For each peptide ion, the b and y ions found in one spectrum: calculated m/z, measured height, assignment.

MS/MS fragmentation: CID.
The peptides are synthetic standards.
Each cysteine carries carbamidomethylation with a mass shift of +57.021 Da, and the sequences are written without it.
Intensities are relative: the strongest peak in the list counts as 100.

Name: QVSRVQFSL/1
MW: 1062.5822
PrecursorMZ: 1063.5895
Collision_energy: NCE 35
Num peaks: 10
366.202 2 y3
471.267 25 b4
494.261 4 y4
570.336 18 b5
698.394 19 b6
749.430 22 y6
836.462 19 y7
845.463 24 b7
932.495 100 b8
935.531 6 y8

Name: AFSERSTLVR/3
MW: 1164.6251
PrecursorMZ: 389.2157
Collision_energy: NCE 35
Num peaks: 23
175.119 1 y1
194.139 1 y3++
219.113 14 b2
244.663 1 y4++
274.187 1 y2
288.179 1 y5++
296.148 1 b5++
306.145 1 b3
339.664 1 b6++
366.230 1 y6++
387.271 1 y3
390.188 1 b7++
430.751 1 y7++
435.187 1 b4
446.730 1 b8++
474.267 100 y8++
488.319 1 y4
496.264 1 b9++
547.801 5 y9++
575.351 1 y5
591.289 1 b5
678.321 1 b6
779.368 1 b7

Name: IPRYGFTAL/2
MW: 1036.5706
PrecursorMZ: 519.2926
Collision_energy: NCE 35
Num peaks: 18
203.139 20 y2
211.144 1 b2
304.187 7 y3
367.245 10 b3
414.224 1 y7++
418.227 10 b7++
451.255 3 y4
453.745 100 b8++
462.751 68 y8++
508.277 1 y5
530.309 4 b4
587.330 5 b5
671.340 7 y6
734.398 29 b6
827.441 10 y7
835.446 45 b7
906.483 52 b8
924.494 24 y8

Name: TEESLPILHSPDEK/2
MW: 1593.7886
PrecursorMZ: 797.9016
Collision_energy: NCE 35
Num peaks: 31
231.098 2 b2
276.155 8 y2
360.140 5 b3
391.182 1 y3
413.209 4 y7++
447.172 4 b4
488.235 9 y4
518.277 5 y9++
554.288 1 b10++
560.256 5 b5
574.819 21 y10++
575.267 21 y5
618.335 6 y11++
657.309 2 b6
660.328 1 b12++
682.856 23 y12++
712.326 16 y6
747.378 2 y13++
770.393 7 b7
825.410 12 y7
883.477 2 b8
938.494 3 y8
1020.536 13 b9
1035.547 100 y9
1107.568 10 b10
1148.631 7 y10
1204.621 1 b11
1235.663 6 y11
1319.648 24 b12
1364.706 2 y12
1448.690 3 b13

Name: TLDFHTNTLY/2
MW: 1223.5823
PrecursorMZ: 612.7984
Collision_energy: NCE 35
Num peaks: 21
182.081 19 y1
215.139 12 b2
295.165 19 y2
330.166 6 b3
358.174 1 b6++
396.213 3 y3
415.196 1 b7++
465.719 15 b8++
477.234 2 b4
505.733 1 y8++
510.256 3 y4
522.261 100 b9++
562.275 1 y9++
715.341 4 b6
748.362 3 y6
829.384 14 b7
895.431 10 y7
930.432 49 b8
1010.458 41 y8
1043.516 91 b9
1123.542 1 y9

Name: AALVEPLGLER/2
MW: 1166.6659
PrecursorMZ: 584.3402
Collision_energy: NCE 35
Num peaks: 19
175.119 1 y1
342.706 3 y6++
417.246 2 y3
456.761 13 y8++
474.267 8 y4
484.277 46 b5
513.303 1 y9++
548.822 3 y10++
581.329 1 b6
587.351 1 y5
684.404 100 y6
694.413 5 b7
751.435 2 b8
813.446 88 y7
864.519 5 b9
912.515 42 y8
993.562 2 b10
1025.599 3 y9
1096.636 1 y10

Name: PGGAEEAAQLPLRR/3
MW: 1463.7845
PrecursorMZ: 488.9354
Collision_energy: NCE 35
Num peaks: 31
155.081 2 b2
166.114 1 y2++
175.119 1 y1
212.103 2 b3
271.182 1 y4++
283.140 2 b4
327.724 1 y5++
331.220 1 y2
391.753 1 y6++
412.183 2 b5
427.272 2 y7++
444.304 1 y3
462.791 12 y8++
527.312 11 y9++
541.225 4 b6
541.357 4 y4
591.833 10 y10++
612.262 1 b7
627.352 5 y11++
645.844 2 b13++
654.441 1 y5
655.862 49 y12++
683.299 1 b8
684.373 100 y13++
782.500 1 y6
811.358 1 b9
853.537 1 y7
924.442 1 b10
924.574 1 y8
1053.616 1 y9
1134.579 1 b12

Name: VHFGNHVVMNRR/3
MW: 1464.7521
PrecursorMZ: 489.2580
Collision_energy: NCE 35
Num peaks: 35
166.114 2 y2++
175.119 1 y1
221.116 1 b4++
223.135 1 y3++
237.135 13 b2
278.137 1 b5++
288.655 1 y4++
331.220 1 y2
338.190 1 y5++
346.667 1 b6++
384.203 4 b3
396.201 1 b7++
441.224 1 b4
445.263 1 y3
445.735 1 b8++
456.253 39 y7++
511.255 1 b9++
513.275 1 y8++
541.785 10 y9++
555.267 1 b5
568.277 1 b10++
576.303 1 y4
615.320 100 y10++
646.327 1 b11++
675.372 1 y5
683.849 4 y11++
692.326 1 b6
774.440 1 y6
791.395 1 b7
890.463 1 b8
1021.504 1 b9
1025.542 1 y8
1082.564 1 y9
1135.547 1 b10
1229.632 1 y10

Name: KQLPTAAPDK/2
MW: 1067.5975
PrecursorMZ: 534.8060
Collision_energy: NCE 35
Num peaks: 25
147.113 1 y1
251.137 1 y5++
257.161 6 b2
262.140 3 y2
320.195 1 b6++
350.187 6 y7++
355.713 1 b7++
359.193 38 y3
370.245 21 b3
404.240 1 b8++
406.729 1 y8++
430.230 12 y4
461.753 13 b9++
467.298 1 b4
470.759 2 y9++
501.267 4 y5
568.345 1 b5
602.314 4 y6
639.382 6 b6
699.367 100 y7
710.420 28 b7
807.472 1 b8
812.451 58 y8
922.499 17 b9
940.510 51 y9

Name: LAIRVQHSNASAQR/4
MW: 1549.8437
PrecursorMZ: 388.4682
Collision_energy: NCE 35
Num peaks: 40
152.092 1 y2++
175.119 8 y1
185.128 11 b2
187.611 5 y3++
231.127 5 y4++
266.646 4 y5++
273.505 1 b7+++
277.195 3 b5++
298.213 1 b3
302.515 1 b8+++
303.178 19 y2
333.497 1 y9+++
340.530 11 b9+++
341.224 5 b6++
364.209 27 b10+++
367.183 6 y7++
374.215 36 y3
393.219 12 b11+++
409.753 7 b7++
418.553 5 y11+++
453.269 6 b8++
454.314 3 b4
456.248 100 y12+++
461.247 19 y4
479.927 73 y13+++
499.742 1 y9++
510.291 28 b9++
532.284 6 y5
545.809 37 b10++
549.276 1 y10++
553.382 2 b5
589.325 9 b11++
624.844 2 b12++
627.327 1 y11++
646.327 1 y6
681.441 1 b6
719.387 1 y13++
733.359 1 y7
818.500 1 b7
870.418 1 y8

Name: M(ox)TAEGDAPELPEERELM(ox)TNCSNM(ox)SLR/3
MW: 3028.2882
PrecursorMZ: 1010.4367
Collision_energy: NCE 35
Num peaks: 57
288.203 1 y2
318.660 1 y5++
320.127 1 b3
362.176 1 y6++
375.235 1 y3
442.192 1 y7++
449.170 4 b4
499.213 1 y8++
506.192 1 b5
522.270 1 y4
549.737 1 y9++
621.218 4 b6
623.255 1 y10++
636.313 1 y5
692.256 7 b7
723.345 2 y6
744.318 1 y12++
771.841 1 b14++
789.308 1 b8
822.369 4 y13++
836.362 1 b15++
883.376 4 y7
886.890 3 y14++
918.351 3 b9
951.411 3 y15++
966.422 8 b17++
997.419 2 y8
999.938 33 y16++
1031.435 6 b10
1056.480 11 y17++
1073.967 3 b19++
1098.467 2 y9
1121.001 3 y18++
1128.488 1 b11
1153.982 1 b20++
1169.527 100 y19++
1197.498 3 b21++
1205.046 35 y20++
1245.502 3 y10
1254.520 2 b22++
1257.530 1 b12
1262.559 13 y21++
1291.070 47 y22++
1328.037 1 b23++
1355.591 35 y23++
1358.586 2 y11
1371.553 1 b24++
1386.573 1 b13
1391.110 17 y24++
1428.096 2 b25++
1441.634 2 y25++
1487.629 1 y12
1542.674 1 b14
1643.730 1 y13
1671.717 1 b15
1772.772 1 y14
1784.801 1 b16